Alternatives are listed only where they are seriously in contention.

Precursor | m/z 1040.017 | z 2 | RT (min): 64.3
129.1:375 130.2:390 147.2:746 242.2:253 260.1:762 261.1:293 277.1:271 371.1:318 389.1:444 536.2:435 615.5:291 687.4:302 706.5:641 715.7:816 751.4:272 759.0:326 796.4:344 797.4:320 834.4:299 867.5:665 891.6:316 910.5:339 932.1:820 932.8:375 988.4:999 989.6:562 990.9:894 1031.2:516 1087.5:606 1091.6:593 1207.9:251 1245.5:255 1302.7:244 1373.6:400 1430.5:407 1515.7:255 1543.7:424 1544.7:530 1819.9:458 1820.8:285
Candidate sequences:
  TDELREEDVGTGAGLFEIK: high, 99%
Modifications: none
Chemical formula: C89H143N23O34
Share of listed intensity explained: 70%
Bonds covered: 13 of 18
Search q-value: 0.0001
Precursor neutral mass: 2078.019 Da
Stretches of unproven order: T1-D2, L4-R5, E6-D8, G10-T11
Assigned peaks: 129.1: y_1-H2O, 147.2: y_1, 242.2: y_2-H2O, 260.1: y_2, 389.1: y_3, 536.2: y_4, 615.5: b_5, 687.4: b_13²⁺, 706.5: y_6, 715.7: b_14²⁺, 834.4: y_8, 867.5: y_16²⁺, 910.5: b_17²⁺, 932.1: y_17²⁺, 988.4: b_8, 1031.2: prec-H2O²⁺, 1087.5: b_9, 1091.6: y_11, 1245.5: b_11, 1302.7: b_12, 1373.6: b_13, 1430.5: b_14, 1515.7: a_15, 1543.7: b_15, 1819.9: b_17, 1820.8: b_17 iso1

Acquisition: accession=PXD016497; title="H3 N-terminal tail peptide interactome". The sample derives from Xenopus laevis. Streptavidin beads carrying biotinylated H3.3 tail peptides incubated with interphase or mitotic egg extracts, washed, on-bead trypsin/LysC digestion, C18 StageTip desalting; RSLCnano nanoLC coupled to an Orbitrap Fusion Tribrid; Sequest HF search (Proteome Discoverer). Sample conditions: material: egg extract; extract: biotinylated H3.3 N-terminal tail peptide pull-down, streptavidin beads. Proteolysis was carried out with trypsin. Which fragmentation method? HCD. Fragment masses are of low resolution, good to about 0.5 m/z.